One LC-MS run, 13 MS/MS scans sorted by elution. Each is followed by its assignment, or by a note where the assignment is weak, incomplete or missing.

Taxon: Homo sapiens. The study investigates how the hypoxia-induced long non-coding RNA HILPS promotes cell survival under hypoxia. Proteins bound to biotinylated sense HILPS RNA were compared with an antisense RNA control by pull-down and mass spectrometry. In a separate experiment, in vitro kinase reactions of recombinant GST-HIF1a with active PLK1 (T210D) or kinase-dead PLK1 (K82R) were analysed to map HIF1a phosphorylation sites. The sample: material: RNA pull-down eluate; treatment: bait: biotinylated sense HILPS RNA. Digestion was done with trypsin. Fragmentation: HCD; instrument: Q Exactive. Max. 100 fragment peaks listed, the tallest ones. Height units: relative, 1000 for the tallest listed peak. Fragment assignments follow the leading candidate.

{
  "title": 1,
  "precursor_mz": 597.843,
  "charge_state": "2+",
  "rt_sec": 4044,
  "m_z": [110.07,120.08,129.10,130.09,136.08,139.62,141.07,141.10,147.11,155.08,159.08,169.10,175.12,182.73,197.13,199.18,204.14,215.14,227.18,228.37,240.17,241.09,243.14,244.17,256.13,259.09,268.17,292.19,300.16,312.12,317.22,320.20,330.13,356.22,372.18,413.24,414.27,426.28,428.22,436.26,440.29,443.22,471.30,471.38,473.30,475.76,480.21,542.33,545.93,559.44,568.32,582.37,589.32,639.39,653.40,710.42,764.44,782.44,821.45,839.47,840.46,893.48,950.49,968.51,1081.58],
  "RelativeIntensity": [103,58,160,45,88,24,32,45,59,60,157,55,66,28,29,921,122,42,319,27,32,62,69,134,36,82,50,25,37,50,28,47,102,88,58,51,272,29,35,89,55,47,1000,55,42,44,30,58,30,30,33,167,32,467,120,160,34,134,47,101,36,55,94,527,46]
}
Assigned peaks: none
Likeliest peptide: unassigned

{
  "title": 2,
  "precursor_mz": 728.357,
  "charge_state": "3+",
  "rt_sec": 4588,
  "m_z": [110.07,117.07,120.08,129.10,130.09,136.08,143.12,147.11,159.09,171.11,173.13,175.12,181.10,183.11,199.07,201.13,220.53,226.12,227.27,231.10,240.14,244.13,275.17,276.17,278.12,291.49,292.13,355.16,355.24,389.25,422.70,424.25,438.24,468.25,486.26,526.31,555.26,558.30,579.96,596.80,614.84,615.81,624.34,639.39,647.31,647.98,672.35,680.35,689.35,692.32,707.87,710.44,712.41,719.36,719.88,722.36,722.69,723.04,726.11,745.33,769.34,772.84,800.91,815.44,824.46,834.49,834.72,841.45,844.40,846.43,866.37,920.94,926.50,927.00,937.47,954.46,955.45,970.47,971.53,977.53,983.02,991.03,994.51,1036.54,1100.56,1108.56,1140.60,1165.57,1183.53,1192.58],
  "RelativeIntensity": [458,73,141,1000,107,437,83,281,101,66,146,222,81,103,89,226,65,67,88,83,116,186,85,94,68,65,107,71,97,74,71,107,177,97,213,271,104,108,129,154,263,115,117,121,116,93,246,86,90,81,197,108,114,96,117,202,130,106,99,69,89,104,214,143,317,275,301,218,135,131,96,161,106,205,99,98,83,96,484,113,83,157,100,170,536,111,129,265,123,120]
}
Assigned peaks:
110.07	imm(H)
117.07	a2
159.09	imm(W)
175.12	y1
226.12	b3-H2O
244.13	b3
276.17	y2
292.13	b6 2+
389.25	y3
424.25	y7 2+
526.31	y4
558.30	y9 2+
615.81	y10 2+
639.39	y5
647.31	y16 3+
672.35	y11 2+
707.87	y12 2+
710.44	y6
722.36	precursor-H2O 3+
722.69	precursor-NH3 3+
769.34	b7
772.84	b14 2+
800.91	y13 2+
954.46	b17 2+
970.47	y16 2+
1183.53	b11
Likeliest peptide: SGVSDHWALDDH(ox)HALHLTR (65%) / SGVSDHWALDDHH(ox)ALHLTR (10%)
Localization is not certain.

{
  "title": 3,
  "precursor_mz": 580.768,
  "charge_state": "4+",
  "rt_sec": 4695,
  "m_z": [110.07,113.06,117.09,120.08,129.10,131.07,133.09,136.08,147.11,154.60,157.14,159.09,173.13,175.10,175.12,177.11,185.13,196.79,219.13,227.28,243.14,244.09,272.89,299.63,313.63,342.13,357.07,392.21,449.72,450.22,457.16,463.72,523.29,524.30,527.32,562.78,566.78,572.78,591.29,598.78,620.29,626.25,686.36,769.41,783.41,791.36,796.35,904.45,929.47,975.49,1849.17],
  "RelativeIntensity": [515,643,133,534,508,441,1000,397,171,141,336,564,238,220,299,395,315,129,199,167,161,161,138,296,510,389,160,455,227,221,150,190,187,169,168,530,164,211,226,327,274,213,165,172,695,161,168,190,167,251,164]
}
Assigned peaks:
110.07	imm(H)
120.08	imm(F)
136.08	imm(Y)
159.09	imm(W)
175.12	y1
313.63	b4 2+
342.13	internal-DPE
392.21	y6 2+
449.72	y7 2+
523.29	y4
562.78	y9 2+
598.78	b9 2+
620.29	y10 2+
626.25	b4
686.36	y5
783.41	y6
796.35	b6
Likeliest peptide: HM(ox)FH(cam)VAWVDPEDPYKGYR (15%) / H(cam)M(ox)FHVAWVDPEDPYKGYR (15%) / (cam)-HM(ox)FHVAWVDPEDPYKGYR (10%)
Localization is not certain.

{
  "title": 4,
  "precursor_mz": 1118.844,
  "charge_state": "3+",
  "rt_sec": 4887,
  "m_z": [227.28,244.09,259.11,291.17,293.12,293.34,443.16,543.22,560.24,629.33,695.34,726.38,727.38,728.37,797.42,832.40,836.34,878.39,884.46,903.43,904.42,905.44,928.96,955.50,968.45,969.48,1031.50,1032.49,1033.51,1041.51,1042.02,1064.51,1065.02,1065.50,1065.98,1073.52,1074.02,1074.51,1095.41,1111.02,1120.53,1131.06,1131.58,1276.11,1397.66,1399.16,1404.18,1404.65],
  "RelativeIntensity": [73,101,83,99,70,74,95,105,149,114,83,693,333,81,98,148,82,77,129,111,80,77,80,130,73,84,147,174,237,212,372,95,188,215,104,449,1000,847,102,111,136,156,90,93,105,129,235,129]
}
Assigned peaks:
259.11	b3
291.17	y3
443.16	b5-H2O
543.22	b6-NH3
560.24	b6
695.34	y7
832.40	y8
903.43	y9
1031.50	y10
1032.49	y28 3+
1041.51	y20-CH4SO 2+
1042.02	y20-CH4SO 2+ M+1
1064.51	y20-H2O 2+
1065.02	y20-NH3 2+
1073.52	y20 2+
1074.02	y20 2+ M+1
1095.41	b10
1397.66	y25 2+
Likeliest peptide: SGNSDVYENEIPGGQYTNLHFQAHSM(ox)GLGSK as its M+1 isotope (70%) / SGNSDVYENEIPGGQYTN(deam)LHFQAHSM(ox)GLGSK (5%)

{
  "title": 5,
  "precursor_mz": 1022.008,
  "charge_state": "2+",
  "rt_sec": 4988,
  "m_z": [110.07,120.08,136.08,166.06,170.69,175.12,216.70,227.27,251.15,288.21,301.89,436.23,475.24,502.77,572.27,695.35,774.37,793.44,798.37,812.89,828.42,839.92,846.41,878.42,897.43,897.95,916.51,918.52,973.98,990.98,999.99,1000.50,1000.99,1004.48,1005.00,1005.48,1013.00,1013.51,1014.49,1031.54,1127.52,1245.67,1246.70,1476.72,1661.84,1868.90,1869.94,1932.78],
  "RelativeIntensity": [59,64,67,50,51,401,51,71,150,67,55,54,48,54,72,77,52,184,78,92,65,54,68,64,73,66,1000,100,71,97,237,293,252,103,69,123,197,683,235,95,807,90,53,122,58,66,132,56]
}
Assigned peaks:
110.07	imm(H)
175.12	y1
251.15	b2
288.21	y2
436.23	b4
812.89	b15 2+
839.92	y15 2+
878.42	b16 2+
916.51	y8
1013.00	precursor-H2O 2+
1013.51	precursor-NH3 2+
1031.54	y9
1127.52	b10
1245.67	y11
1476.72	y13-NH3
1868.90	b17
Likeliest peptide: IHNANPELTDGQIQAMLR and a sodium ion in place of a proton (+21.982 Da), position not fixed by the fragments (90%)

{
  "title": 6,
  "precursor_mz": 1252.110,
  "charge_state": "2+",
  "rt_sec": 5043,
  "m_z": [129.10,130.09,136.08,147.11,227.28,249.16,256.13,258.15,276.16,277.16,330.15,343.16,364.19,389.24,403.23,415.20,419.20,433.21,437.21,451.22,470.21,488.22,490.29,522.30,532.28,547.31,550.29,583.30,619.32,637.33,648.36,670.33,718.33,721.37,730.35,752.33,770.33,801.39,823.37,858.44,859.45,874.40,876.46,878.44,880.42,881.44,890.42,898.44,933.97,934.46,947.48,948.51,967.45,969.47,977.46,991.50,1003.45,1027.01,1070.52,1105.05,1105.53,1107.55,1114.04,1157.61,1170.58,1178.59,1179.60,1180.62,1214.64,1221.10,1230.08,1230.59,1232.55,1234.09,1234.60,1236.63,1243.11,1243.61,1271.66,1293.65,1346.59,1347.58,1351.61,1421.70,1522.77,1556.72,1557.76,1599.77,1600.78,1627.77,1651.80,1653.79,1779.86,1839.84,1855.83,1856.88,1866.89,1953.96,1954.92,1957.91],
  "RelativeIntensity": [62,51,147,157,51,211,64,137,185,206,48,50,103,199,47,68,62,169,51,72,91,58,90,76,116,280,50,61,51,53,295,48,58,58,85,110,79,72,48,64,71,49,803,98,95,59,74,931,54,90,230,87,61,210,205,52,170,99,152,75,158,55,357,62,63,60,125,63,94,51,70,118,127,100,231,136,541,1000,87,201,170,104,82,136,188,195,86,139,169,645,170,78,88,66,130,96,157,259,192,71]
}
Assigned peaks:
129.10	y1-H2O
130.09	y1-NH3
136.08	imm(Y)
147.11	y1
249.16	a2
258.15	y2-H2O
276.16	y2
277.16	b2
330.15	internal-PMT
364.19	b3
389.24	y3
433.21	b4-H2O
451.22	b4
488.22	internal-PMTGT
490.29	y4
522.30	a5
532.28	b5-H2O
547.31	y5
550.29	b5
619.32	b6-H2O
637.33	b6
648.36	y6
858.44	y8-H2O
876.46	y8
881.44	y17-H2O 2+
890.42	y17 2+
933.97	y18 2+
947.48	y9
977.46	y19 2+
1003.45	b9
1027.01	y20 2+
1070.52	y21 2+
1105.05	y22-H2O 2+
1105.53	y22-NH3 2+
1114.04	y22 2+
1157.61	y11
1170.58	y23 2+
1214.64	y12
1232.55	b11
1243.11	precursor-H2O 2+
1243.61	precursor-NH3 2+
1271.66	y13
1346.59	b13
1556.72	b15
1599.77	a16
1600.78	a16 M+1
1627.77	b16
1651.80	y16
1779.86	y17
1855.83	b18
1866.89	y18
1953.96	y19
Likeliest peptide: YLSSVSSQETQGGPLAPMTGTIEK plus a sodium ion in place of a proton (+21.982 Da), site not determined (90%)

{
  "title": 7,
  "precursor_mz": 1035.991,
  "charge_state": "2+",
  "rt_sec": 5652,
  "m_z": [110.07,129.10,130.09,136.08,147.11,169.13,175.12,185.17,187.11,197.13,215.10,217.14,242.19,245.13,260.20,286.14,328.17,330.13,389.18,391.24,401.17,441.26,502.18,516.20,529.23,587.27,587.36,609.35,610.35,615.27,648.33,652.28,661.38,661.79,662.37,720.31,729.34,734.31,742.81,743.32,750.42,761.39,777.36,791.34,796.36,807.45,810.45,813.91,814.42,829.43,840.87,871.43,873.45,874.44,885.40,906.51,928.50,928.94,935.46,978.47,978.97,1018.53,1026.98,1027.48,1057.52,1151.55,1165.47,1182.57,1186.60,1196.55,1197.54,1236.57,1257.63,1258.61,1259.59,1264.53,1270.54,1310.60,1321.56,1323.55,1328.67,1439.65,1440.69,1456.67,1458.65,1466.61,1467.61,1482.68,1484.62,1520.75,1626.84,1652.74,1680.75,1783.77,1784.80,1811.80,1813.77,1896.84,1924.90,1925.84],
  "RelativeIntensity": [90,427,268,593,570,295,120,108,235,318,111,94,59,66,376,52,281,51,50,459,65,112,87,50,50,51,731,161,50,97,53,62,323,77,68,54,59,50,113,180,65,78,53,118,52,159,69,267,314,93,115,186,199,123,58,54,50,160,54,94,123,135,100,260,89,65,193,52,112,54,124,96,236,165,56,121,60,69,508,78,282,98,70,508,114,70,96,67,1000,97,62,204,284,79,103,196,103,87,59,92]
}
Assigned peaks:
129.10	y1-H2O
130.09	y1-NH3
136.08	imm(Y)
147.11	y1
169.13	internal-PV-CO
187.11	a2
197.13	internal-PV
215.10	b2
217.14	internal-MI-CO
242.19	y2-H2O
245.13	internal-MI
260.20	y2
286.14	internal-DGL
328.17	internal-PVM
330.13	b3
391.24	y3
441.26	internal-PVMI
502.18	b5
587.36	y5
615.27	b6
743.32	b7
750.42	y6
796.36	b8-H2O
807.45	y7
813.91	y15 2+
814.42	y15 2+ M+1
871.43	y16 2+
885.40	b9
906.51	y8
928.94	y17 2+
978.47	y18 2+
978.97	y18 2+ M+1
1026.98	precursor-H2O 2+
1027.48	precursor-NH3 2+
1057.52	y9
1165.47	b11
1186.60	y10
1257.63	y11
1264.53	b12
1321.56	b13
1328.67	y12
1466.61	b14-H2O
1467.61	b14-NH3
1484.62	b14
1626.84	y15
1680.75	b16
1811.80	b17
1924.90	b18
Likeliest peptide: DVDDGLQAAEEVGYPVMIK with a sodium ion in place of a proton (+21.982 Da) (unlocalised) (90%)

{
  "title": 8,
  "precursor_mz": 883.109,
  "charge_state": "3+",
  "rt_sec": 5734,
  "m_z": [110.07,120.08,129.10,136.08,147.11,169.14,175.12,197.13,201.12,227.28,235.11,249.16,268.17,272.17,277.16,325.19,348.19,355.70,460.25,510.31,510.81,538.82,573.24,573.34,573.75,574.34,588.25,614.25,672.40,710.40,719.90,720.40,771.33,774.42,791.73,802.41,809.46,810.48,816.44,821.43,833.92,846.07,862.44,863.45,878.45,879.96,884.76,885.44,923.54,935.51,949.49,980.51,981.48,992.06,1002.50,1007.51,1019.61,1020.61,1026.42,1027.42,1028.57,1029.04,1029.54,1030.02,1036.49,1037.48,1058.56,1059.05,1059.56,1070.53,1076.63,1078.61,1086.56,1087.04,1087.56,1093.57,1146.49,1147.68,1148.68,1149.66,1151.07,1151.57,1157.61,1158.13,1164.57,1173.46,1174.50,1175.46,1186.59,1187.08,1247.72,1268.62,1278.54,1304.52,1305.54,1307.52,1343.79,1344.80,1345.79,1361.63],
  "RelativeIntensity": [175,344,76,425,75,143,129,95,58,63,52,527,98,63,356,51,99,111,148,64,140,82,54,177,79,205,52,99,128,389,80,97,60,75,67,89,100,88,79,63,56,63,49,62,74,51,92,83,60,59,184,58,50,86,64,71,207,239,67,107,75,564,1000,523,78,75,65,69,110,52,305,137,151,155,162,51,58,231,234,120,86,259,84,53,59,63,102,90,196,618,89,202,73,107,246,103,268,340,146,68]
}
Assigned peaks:
110.07	imm(H)
120.08	imm(F)
136.08	imm(Y)
175.12	y1
249.16	a2
268.17	internal-PVA
272.17	y2
277.16	b2
325.19	internal-PVAG
348.19	b3
355.70	y6 2+
460.25	y4
510.31	y9 2+
538.82	y10 2+
573.34	y5
574.34	y11 2+
614.25	b5
672.40	y13 2+
710.40	y6
809.46	y7
1019.61	y9
1026.42	b9
1076.63	y10
1147.68	y11
1148.68	y11 M+1
1304.52	b11
1343.79	y13
1344.80	y13 M+1
Likeliest peptide: IYAEDPSNNFMPVAGPLVHLSTPR + a sodium ion in place of a proton (+21.982 Da) (site open) (90%)

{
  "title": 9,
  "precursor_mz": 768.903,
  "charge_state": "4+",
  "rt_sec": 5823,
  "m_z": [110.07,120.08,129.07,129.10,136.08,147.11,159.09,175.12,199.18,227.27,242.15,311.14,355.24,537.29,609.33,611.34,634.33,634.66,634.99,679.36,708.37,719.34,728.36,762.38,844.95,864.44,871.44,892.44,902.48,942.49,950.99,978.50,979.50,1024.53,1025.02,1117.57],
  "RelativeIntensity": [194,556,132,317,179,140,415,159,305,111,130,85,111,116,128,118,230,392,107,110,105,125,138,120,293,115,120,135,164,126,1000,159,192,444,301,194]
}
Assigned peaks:
120.08	imm(F)
129.07	internal-AG
136.08	imm(Y)
159.09	imm(W)
175.12	y1
199.18	a2
242.15	internal-IQ
355.24	b3
634.33	y16 3+
634.66	y16 3+ M+1
679.36	y5
844.95	y14 2+
942.49	y16-NH3 2+
950.99	y16 2+
1024.53	y17 2+
1117.57	y18 2+
Likeliest peptide: IIQQAGQVWFPDSAFKTYQAIKDFNR as its M+1 isotope (85%)
Calculated monoisotopic mass: 3070.5665 Da
Share of listed intensity explained: 62%
Bonds covered: 7 of 25

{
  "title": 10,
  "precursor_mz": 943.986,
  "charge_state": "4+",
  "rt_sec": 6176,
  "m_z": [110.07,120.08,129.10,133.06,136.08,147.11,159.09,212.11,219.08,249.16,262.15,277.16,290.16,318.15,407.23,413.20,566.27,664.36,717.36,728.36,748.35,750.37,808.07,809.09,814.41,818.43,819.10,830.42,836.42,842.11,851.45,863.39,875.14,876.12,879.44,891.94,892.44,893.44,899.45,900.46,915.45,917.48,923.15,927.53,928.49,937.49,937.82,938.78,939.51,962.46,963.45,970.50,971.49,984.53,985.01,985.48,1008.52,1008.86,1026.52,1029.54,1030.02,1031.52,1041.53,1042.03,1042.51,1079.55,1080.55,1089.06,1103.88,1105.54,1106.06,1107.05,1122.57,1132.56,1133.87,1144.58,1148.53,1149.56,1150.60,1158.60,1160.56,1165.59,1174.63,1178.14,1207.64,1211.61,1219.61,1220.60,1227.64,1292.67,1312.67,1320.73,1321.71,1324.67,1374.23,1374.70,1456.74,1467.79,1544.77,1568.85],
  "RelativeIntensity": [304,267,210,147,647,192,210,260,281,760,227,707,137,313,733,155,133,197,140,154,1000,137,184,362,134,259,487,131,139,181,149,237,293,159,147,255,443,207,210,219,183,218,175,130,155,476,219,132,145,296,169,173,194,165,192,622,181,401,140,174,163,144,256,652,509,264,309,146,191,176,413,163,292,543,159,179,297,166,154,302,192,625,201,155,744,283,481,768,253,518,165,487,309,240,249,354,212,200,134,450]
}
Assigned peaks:
110.07	imm(H)
120.08	imm(F)
129.10	y1-H2O
136.08	imm(Y)
147.11	y1
159.09	imm(W)
249.16	a2
277.16	b2
407.23	y3
717.36	b7-H2O
728.36	y12 2+
748.35	y6
818.43	b22 3+
851.45	b23 3+
863.39	y7
875.14	b24 3+
962.46	y8
1008.52	b27 3+
1008.86	b27 3+ M+1
1132.56	y30 3+
1148.53	y9
1158.60	b21 2+
1165.59	y31 3+
Likeliest peptide: IYVSANSGARIGLAEEIRHMFHVAWVDPEDPYK as its M+2 isotope (80%) / IYVSAN(deam)SGARIGLAEEIRHMFHVAWVDPEDPYK as its M+1 isotope (10%)
Either deamidation, or the instrument picked a heavier isotope.

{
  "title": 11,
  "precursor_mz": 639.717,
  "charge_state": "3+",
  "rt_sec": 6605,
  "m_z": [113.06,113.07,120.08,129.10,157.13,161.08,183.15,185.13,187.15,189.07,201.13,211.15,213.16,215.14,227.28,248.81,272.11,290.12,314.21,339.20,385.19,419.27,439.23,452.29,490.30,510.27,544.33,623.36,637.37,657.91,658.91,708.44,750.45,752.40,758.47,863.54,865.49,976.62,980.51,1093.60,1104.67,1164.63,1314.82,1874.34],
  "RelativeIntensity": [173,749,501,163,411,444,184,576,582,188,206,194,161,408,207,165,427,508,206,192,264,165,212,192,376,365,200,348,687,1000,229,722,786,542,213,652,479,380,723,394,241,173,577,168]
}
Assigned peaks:
120.08	imm(F)
129.10	y1-H2O
161.08	a2
183.15	internal-PL-CO
187.15	internal-TL-CO
189.07	b2
201.13	internal-VT
211.15	internal-PL
213.16	internal-LV
215.14	internal-TL
272.11	b3-H2O
290.12	b3
314.21	internal-TLV
339.20	internal-PLQ
385.19	b4-H2O
419.27	y3
452.29	internal-PLQL
490.30	y4
544.33	y9-NH3 2+
637.37	y5
657.91	y11 2+
708.44	y12 2+
750.45	y6
863.54	y7
976.62	y8
1104.67	y9
1314.82	y11
Likeliest peptide: GMTLVTPLQLLLFASK(cam)K (70%)

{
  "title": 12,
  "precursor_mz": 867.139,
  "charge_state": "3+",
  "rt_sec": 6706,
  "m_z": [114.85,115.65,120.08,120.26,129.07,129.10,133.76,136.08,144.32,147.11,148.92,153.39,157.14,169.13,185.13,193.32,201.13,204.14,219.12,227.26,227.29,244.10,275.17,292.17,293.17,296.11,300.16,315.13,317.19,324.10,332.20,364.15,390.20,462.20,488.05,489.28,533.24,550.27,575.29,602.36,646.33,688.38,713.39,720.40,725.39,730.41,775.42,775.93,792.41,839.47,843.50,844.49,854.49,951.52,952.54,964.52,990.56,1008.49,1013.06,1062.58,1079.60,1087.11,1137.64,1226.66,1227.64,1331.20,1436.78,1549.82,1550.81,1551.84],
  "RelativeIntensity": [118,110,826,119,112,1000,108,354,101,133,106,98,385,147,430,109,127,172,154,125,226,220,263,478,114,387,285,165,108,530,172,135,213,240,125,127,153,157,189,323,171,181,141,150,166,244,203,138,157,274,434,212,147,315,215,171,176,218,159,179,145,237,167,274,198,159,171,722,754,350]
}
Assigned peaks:
120.08	imm(F)
129.10	y1-H2O
136.08	imm(Y)
147.11	y1
157.14	a2
185.13	b2
204.14	y2
244.10	internal-DAG
275.17	y3
293.17	y6-NH3 2+
300.16	b3
315.13	internal-AN(deam)Q
364.15	internal-TDF
390.20	y4
462.20	internal-AN(deam)QF
489.28	y5
575.29	b5
602.36	y6
646.33	b6
713.39	y7-NH3
730.41	y7
775.42	y14 2+
839.47	y15 2+
843.50	y8
990.56	y9
1013.06	y18 2+
1137.64	y10
1549.82	y14
1550.81	y14 M+1
Likeliest peptide: LAN(deam)QFAIYKPVTDFFLQLVDAGK (95%)
Calculated monoisotopic mass: 2598.3734 Da
Share of listed intensity explained: 54%
Bonds covered: 16 of 22

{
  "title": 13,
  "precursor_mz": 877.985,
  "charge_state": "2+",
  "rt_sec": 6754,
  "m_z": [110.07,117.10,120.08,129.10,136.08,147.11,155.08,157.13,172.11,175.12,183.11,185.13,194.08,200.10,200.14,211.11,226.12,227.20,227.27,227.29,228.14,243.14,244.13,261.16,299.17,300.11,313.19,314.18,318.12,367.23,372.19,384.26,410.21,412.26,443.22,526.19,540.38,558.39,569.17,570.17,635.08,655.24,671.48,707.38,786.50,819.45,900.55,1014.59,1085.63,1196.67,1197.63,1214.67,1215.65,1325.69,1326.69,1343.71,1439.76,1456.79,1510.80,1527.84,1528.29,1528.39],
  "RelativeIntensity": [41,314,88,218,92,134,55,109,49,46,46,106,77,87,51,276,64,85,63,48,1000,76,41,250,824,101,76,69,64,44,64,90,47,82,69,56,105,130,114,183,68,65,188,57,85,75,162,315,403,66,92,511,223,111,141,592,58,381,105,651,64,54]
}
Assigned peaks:
157.13	internal-AL-CO
172.11	internal-QA-CO
175.12	y1
185.13	internal-AL
200.10	internal-QA
200.14	a2
211.11	b2-NH3
228.14	b2
243.14	internal-LE
299.17	b3
313.19	internal-QAL
384.26	a4
412.26	b4
819.45	y13-H2O 2+
1196.67	y9-H2O
1197.63	y9-NH3
1214.67	y9
1325.69	y10-H2O
1326.69	y10-NH3
1343.71	y10
1439.76	y11-NH3
1456.79	y11
1510.80	y12-NH3
1527.84	y12
Likeliest peptide: VQALEQRNQLLE(cam)TR (30%)